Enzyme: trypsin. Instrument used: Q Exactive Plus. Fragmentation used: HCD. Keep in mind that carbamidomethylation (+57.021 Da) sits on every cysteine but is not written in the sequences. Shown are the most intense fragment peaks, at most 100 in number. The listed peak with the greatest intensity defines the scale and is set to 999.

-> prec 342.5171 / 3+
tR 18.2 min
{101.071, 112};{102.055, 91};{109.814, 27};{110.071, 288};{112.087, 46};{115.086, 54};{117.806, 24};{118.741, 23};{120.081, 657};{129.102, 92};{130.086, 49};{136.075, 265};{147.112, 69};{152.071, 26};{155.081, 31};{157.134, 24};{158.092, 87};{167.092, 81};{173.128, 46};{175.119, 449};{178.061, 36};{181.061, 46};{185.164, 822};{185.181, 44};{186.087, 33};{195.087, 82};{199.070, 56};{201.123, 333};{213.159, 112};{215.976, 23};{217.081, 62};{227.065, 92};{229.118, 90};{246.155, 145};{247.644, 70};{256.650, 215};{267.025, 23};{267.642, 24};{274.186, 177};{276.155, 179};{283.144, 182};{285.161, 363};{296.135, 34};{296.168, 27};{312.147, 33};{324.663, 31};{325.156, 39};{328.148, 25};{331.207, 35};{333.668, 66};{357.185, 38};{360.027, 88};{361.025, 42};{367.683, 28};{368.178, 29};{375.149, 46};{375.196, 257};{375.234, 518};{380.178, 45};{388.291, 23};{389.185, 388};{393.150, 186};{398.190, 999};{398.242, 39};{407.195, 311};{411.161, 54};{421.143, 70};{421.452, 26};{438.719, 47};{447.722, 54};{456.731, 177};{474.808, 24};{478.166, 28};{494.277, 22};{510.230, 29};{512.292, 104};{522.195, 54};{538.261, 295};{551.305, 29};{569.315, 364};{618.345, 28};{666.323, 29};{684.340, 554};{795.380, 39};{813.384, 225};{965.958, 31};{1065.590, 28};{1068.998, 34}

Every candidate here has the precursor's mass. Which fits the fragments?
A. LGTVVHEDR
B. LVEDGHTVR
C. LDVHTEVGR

Choose B, LVEDGHTVR. For the b and y ions, the match counts are 2 for A, 12 for B and 4 for C.

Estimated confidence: 0.99
What each peak is: Imm-E 102.055; Imm-H 110.071; Imm-R-NH3 112.087; y_1-NH3 158.092; int. GH-CO 167.092; int. TV-CO 173.128; y_1 175.119; a_2 185.164; int. GH 195.087; int. TV 201.123; b_2 213.159; int. VE 229.118; y_4-H2O++ 247.644; y_4++ 256.650; y_2 274.186; y_5-H2O++ 276.155; y_5++ 285.161; int. GHT 296.135; y_6-H2O++ 333.668; y_3 375.234; y_7-H2O++ 398.190; y_7++ 407.195; int. DGHT 411.161; y_8-H2O++ 447.722; y_8++ 456.731; y_4-H2O 494.277; y_4 512.292; y_5-H2O 551.305; y_5 569.315; y_6 684.340; y_7-H2O 795.380; y_7 813.384